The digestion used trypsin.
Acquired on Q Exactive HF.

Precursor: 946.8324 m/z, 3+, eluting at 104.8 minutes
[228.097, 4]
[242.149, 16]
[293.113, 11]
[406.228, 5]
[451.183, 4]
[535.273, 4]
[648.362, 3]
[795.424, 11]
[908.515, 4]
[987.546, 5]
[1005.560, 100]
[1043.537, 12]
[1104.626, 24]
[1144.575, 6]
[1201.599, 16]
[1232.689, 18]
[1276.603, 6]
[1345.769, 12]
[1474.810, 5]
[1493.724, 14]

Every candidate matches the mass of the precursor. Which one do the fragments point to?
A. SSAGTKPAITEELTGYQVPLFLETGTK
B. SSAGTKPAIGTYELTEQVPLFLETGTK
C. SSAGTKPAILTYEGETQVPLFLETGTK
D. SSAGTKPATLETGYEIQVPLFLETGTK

Candidate D.

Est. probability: 0.99
Assigned peaks: 228.097 is b3-H2O; 242.149 is int. IQ; 293.113 is int. YE; 406.228 is y4; 451.183 is int. ETGY; 535.273 is y5; 648.362 is y6; 795.424 is y7; 908.515 is y8; 987.546 is y9-H2O; 1005.560 is y9; 1043.537 is b11; 1104.626 is y10; 1144.575 is b12; 1201.599 is b13; 1232.689 is y11; 1345.769 is y12; 1474.810 is y13; 1493.724 is b15